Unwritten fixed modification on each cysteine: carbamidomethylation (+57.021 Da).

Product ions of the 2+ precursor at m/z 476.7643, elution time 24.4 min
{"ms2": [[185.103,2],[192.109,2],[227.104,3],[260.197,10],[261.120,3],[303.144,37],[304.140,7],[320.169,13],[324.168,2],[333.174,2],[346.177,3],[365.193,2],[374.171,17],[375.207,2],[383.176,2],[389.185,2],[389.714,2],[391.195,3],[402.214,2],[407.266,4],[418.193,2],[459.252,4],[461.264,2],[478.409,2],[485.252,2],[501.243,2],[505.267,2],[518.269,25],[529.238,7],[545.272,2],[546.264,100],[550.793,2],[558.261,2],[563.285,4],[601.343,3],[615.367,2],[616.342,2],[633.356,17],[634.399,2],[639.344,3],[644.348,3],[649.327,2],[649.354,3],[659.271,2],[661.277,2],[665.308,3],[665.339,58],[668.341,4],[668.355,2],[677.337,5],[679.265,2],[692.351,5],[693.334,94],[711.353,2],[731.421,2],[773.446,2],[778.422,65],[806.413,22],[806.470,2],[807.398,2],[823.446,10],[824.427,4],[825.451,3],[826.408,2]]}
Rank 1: YRPEFLK
Estimated confidence: probable, 85%
Close rivals: something else (outside chance, 15%)
Modified residues: none | Share of listed intensity explained: 78% | Protein match: Sedoheptulokinase (SHPK, Q9UHJ6) | Position in protein: 164-170 | Species: Homo sapiens | Measured neutral mass: 951.514 Da | Order taken from the database: Y1-R2, P3-E4
Peak assignments:
mz,ion
260.197,y2
303.144,b2-NH3
320.169,b2
374.171,PEF internal
407.266,y3
518.269,a4
529.238,b4-NH3
546.264,b4
633.356,y5
665.339,a5
693.334,b5
778.422,a6
806.413,b6

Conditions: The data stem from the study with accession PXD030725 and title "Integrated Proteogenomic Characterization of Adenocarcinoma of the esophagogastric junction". Sample species: Homo sapiens. Recorded for this sample: material: esophagogastric junction tissue. For digestion, trypsin was used. Data were collected on autoflex.